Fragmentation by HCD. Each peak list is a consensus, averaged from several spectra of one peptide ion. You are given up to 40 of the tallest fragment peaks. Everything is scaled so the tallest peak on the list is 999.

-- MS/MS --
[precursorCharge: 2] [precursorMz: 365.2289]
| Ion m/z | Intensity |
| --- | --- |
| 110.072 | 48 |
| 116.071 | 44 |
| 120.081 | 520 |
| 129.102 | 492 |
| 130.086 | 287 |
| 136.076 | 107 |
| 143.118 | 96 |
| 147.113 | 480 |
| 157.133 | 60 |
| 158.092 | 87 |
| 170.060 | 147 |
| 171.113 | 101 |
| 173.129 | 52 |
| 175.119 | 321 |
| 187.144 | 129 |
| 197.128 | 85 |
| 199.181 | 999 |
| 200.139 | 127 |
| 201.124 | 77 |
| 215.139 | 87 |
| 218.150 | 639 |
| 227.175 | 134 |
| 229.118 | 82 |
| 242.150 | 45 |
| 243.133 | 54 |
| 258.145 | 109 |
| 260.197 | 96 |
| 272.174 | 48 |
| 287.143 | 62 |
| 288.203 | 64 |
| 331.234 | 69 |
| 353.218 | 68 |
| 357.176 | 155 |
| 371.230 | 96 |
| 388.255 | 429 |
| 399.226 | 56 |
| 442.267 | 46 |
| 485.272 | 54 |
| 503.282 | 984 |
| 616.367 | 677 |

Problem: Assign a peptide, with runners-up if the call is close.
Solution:
- LLDGLAK 99%

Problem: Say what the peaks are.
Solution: y1-H2O (129.10), y1-NH3 (130.09), GL-CO internal (143.12), y1 (147.11), GL internal (171.11), a2 (199.18), y2-H2O (200.14), y2-NH3 (201.12), y2 (218.15), b2 (227.18), LD internal (229.12), GLA internal (242.15), y3 (331.23), DGLA internal (357.18), y4-NH3 (371.23), y4 (388.26), b4 (399.23), y5-H2O (485.27), y5 (503.28), y6 (616.37)

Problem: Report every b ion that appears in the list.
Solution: b2 and b4.

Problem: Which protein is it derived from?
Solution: UDP-N-acetylmuramate--L-alanyl-gamma-D-glutamyl-meso-2,6-diaminoheptandioate ligase (mpl, P37773), residues 445 to 451.

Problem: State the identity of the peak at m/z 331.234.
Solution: For m/z 331.234, the assignment is y3: the last 3 residues (LAK), charge 1+.

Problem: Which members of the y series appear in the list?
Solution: y1, y2, y3, y4, y5 and y6.